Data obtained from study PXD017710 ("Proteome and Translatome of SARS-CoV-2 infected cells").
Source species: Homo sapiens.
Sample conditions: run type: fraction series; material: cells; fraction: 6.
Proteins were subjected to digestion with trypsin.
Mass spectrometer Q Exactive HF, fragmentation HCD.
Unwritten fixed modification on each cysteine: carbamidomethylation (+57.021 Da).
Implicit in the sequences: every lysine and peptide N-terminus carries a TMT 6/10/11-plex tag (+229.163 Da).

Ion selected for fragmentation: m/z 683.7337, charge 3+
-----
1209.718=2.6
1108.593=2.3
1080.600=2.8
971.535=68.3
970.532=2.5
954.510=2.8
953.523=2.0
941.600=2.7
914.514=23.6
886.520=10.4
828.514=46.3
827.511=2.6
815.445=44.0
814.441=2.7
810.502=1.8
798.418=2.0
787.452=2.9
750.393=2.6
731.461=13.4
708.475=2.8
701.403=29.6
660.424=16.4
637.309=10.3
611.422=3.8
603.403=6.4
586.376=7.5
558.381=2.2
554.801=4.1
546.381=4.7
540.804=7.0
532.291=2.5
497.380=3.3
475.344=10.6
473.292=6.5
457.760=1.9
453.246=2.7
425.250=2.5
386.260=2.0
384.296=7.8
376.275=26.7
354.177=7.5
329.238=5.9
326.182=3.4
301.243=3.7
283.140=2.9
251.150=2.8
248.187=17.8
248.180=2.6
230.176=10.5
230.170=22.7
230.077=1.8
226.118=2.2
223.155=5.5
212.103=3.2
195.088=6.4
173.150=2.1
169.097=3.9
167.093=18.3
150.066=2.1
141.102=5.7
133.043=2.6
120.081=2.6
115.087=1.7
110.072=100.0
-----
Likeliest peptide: VGSLDNVGHLPAGGAVK (99%)
Formula: C85[13C]8H155N23[15N]2O26
Calculated mass: 2048.1784 Da
Matched intensity: 83%
Bonds covered: 16 of 16
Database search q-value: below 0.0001
Source protein: Microtubule-associated protein 4 (MAP4, P27816)
Protein's organism: Homo sapiens
Precursor neutral mass: 2048.179 Da
Order taken from the database: none
Fragment assignments: 110.072 imm. H | 141.102 int. PA-28 | 167.093 int. GH-28 | 169.097 int. PA | 195.088 int. GH | 223.155 int. HL-28 | 226.118 int. PAG | 230.077 int. DN | 230.170 whole tag | 251.150 int. HL | 283.140 int. PAGG | 301.243 a1 | 329.238 b1 | 354.177 int. PAGGA | 376.275 y1 | 386.260 b2 | 453.246 int. PAGGAV | 473.292 b3 | 475.344 y2 | 546.381 y3 | 554.801 b9^2+ | 558.381 a4 | 586.376 b4 | 603.403 y4 | 660.424 y5 | 701.403 b5 | 731.461 y6 | 787.452 a6 | 798.418 b6-17 | 815.445 b6 | 828.514 y7 | 886.520 a7 | 914.514 b7 | 941.600 y8 | 953.523 b8-18 | 954.510 b8-17 | 971.535 b8 | 1080.600 a9 | 1108.593 b9